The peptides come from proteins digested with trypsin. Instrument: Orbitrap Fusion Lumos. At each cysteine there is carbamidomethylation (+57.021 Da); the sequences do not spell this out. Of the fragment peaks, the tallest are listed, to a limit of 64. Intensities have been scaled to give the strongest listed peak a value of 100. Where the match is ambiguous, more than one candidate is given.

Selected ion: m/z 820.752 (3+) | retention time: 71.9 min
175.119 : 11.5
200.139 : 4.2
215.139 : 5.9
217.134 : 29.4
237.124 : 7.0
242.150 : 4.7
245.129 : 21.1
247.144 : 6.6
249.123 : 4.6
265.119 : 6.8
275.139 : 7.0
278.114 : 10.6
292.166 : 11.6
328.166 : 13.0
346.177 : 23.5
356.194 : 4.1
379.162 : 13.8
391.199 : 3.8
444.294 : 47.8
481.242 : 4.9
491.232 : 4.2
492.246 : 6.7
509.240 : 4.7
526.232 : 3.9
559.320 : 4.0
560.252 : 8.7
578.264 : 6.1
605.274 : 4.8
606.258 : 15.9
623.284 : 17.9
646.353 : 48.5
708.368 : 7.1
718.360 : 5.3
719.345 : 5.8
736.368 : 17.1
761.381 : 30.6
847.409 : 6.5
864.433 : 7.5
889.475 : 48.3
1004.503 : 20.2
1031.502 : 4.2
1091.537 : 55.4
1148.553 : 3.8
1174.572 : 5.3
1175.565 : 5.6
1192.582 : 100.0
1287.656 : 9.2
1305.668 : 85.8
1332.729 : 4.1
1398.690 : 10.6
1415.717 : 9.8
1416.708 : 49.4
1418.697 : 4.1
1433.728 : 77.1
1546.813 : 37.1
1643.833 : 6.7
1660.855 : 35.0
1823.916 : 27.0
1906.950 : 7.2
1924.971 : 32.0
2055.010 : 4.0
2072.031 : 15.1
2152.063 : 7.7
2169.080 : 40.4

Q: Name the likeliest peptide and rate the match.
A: YKPFTYNIQLTSDKDSDAVVR
Certainty: secure
Close rivals: none in contention

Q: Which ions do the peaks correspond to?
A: 1192.582: y_11, 1305.668: y_12, 1433.728: y_13, 1091.537: y_10, 1416.708: y_13-NH3, 646.353: y_6, 889.475: y_8, 444.294: y_4, 2169.080: y_19, 1546.813: y_14, 1660.855: y_15, 1924.971: y_17, 761.381: y_7, 217.134: internal PF-CO, 1823.916: y_16, 346.177: internal PFT, 245.129: internal PF, 1004.503: y_9, 623.284: internal PFTYN, 736.368: internal PFTYNI, 2072.031: y_18, 379.162: internal TYN, 328.166: internal PFT-H2O, 292.166: b_2, 175.119: y_1, 278.114: internal YN, 1415.717: y_13-H2O, 1287.656: y_12-H2O, 2152.063: y_19-NH3, 1906.950: y_17-H2O, 708.368: y_13-H2O++, 275.139: b_2-NH3, 237.124: internal TY-CO, 265.119: internal TY, 1643.833: y_15-NH3, 492.246: internal TYNI, 215.139: internal LT, 1175.565: y_11-NH3, 1174.572: y_11-H2O, 242.150: internal IQ, 509.240: internal PFTY, 249.123: internal FT, 356.194: internal NIQ, 2055.010: y_18-NH3, 559.320: y_5, 526.232: internal FTYN, 391.199: internal YNI

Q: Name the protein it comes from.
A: Hemocyanin C-terminal domain-containing protein (g.40487, A0A1B6GPL6, Cuerna arida), residues 33 to 53.

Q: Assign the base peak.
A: The m/z 1192.582 peak is y_11, meaning the last 11 residues (TSDKDSDAVVR), charge 1+.

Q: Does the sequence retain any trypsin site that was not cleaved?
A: 1, located after K14.